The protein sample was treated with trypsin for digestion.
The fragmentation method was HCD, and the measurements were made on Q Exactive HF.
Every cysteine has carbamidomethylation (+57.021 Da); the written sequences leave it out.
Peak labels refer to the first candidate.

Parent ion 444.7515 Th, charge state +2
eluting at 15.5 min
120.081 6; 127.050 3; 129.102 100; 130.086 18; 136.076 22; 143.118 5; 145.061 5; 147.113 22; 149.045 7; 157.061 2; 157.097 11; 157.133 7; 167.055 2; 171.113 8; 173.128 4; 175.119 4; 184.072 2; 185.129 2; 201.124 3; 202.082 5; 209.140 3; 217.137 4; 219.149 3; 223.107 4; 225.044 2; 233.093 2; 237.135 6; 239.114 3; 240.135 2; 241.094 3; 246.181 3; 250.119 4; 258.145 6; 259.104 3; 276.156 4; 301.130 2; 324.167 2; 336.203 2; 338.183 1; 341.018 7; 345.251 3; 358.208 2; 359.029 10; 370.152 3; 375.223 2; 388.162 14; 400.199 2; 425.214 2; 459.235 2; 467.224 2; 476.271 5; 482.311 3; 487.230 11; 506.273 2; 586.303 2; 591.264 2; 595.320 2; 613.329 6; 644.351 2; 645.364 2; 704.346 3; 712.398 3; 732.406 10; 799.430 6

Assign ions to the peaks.
147.113 y1 +K
246.181 y2 +V
345.251 y3 +V
482.311 y4 +H
645.364 y5 +Y
732.406 y6 +S
157.097 b2 +GV
130.086 y1-17
129.102 a2
209.140 int HV-28
237.135 int HV
301.130 int YH
336.203 int HVV
370.152 int SYH-18
388.162 int SYH
400.199 int YHV
487.230 int VSYH
136.076 imm. Y

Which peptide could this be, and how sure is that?
GVSYHVVK
Match probability: 99%

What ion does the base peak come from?
For m/z 129.102, the assignment is a2: the first 2 residues (GV), charge 1+, minus CO.